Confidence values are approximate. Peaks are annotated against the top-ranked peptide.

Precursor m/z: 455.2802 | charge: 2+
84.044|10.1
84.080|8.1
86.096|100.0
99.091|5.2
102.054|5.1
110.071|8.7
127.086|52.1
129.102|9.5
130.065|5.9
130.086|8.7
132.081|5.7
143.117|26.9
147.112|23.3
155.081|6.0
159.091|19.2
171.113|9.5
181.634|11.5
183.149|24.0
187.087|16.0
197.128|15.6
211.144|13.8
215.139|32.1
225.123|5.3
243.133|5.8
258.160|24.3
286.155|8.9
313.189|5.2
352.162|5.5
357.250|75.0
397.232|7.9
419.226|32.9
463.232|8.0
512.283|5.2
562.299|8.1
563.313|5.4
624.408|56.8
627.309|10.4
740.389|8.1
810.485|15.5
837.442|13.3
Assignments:
  147.112 y1
  357.250 y3
  624.408 y6
  810.485 y7
  286.155 b2
  129.102 y1-H2O
  130.086 y1-NH3
  397.232 y7-NH3^2
  258.160 a2
  127.086 int. GP-CO
  155.081 int. GP
  183.149 int. PL-CO
  211.144 int. PL
  84.080 imm(K-NH3)
  86.096 imm(L/I)
  159.091 imm(W)
Proposed peptide: VWGPLPLK
Reliability: probable
Calculated monoisotopic mass: 908.5484 Da; Precursor error: -2.8 ppm; Explained intensity: 63%; Backbone bonds with an ion: 4 of 7; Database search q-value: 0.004; Termini: one end was not made by the enzyme

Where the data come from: Taxonomy: Arabidopsis thaliana. The sample: genotype: DCS2 overexpression (YFP tag); treatment: immunoprecipitation bait DCS2 (YFP tag). Digest: trypsin. Spectra were recorded on Orbitrap Fusion using HCD fragmentation.